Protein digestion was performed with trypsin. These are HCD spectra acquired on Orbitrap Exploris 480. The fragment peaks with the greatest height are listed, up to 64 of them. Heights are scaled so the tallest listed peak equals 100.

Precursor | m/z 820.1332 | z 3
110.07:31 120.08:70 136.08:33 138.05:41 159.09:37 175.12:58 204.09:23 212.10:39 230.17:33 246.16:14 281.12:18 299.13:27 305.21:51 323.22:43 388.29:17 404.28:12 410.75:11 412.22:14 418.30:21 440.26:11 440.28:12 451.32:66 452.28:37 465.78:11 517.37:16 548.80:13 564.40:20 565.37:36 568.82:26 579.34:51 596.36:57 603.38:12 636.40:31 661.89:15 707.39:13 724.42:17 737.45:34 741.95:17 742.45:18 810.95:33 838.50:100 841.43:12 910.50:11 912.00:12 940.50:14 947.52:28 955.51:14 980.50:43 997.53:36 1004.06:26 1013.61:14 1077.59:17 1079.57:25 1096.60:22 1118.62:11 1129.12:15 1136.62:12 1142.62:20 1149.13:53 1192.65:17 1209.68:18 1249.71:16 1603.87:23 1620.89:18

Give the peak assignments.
{"175.12": "y1+ +R", "246.16": "y2+ +A", "596.36": "y5+ +PPR", "724.42": "y6+ +Q", "910.50": "y7+ +W", "997.53": "y8+ +S", "1096.60": "y9+ +V", "548.80": "y9++", "1209.68": "y10+ +L", "661.89": "y11++ +L", "1620.89": "y14+ +PNS", "810.95": "y14++", "912.00": "y16++ +TT", "947.52": "y17++ +A", "1004.06": "y18++ +L", "452.28": "b1+ +(tmtpro)-F", "565.37": "b2+ +L", "636.40": "b3+ +A", "737.45": "b4+ +T", "838.50": "b5+ +T", "1136.62": "b8+ +PNS", "1249.71": "b9+ +L", "579.34": "y5-NH3+", "707.39": "y6-NH3+", "980.50": "y8-NH3+", "1079.57": "y9-NH3+", "1192.65": "y10-NH3+", "1603.87": "y14-NH3+", "1118.62": "b8-H2O+", "212.10": "int(PN)", "281.12": "int(PNS-H2O)", "299.13": "int(PNS)", "412.22": "int(PNSL)", "120.08": "F immonium", "159.09": "W immonium", "305.21": "cleaved tag"}

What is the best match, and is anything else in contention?
(tmtpro)-FLATTPNSLLVSWQPPRAR - 99%

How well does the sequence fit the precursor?
The error is -1.6 ppm relative to the theoretical m/z of 820.1345.